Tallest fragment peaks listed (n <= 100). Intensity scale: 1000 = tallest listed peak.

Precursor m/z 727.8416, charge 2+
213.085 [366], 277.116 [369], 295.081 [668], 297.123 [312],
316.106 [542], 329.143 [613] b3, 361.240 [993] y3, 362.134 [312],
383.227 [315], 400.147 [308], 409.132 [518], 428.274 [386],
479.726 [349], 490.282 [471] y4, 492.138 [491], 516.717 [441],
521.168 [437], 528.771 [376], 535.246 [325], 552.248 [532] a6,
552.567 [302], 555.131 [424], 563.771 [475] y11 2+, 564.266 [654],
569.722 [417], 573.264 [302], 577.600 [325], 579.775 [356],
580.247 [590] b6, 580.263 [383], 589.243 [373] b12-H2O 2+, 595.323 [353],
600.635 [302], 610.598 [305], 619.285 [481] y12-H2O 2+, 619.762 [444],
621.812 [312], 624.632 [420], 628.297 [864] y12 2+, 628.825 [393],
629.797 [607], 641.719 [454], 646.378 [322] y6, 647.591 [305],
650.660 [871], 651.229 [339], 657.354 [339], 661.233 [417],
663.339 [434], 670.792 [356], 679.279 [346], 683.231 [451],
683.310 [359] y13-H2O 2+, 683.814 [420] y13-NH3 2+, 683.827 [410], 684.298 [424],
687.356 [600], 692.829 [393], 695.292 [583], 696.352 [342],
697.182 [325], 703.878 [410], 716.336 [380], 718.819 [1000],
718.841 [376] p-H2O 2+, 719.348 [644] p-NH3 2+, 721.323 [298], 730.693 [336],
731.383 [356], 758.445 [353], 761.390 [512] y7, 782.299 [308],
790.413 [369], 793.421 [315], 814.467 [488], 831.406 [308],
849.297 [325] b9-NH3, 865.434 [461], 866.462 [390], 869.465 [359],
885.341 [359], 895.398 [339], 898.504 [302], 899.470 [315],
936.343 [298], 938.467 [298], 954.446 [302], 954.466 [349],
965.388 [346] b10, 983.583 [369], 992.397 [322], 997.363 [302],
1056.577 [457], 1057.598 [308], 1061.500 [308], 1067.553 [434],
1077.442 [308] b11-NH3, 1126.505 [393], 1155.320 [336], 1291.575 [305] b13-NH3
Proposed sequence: AQEGGHNDGVETIK (confidence 0.98)
PTMs: none | Precursor error: -7.6 ppm | Explained intensity: 22% | Backbone bonds with an ion: 7 of 13 | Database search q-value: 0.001 | Observed mass: 1453.669 Da | Specificity: one end was not made by the enzyme

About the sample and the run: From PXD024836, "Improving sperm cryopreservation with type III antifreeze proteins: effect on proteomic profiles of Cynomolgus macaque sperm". Sample conditions: organism: Macaca fascicularis; material: sperm. The proteins underwent trypsin digestion. The data come from timsTOF Pro.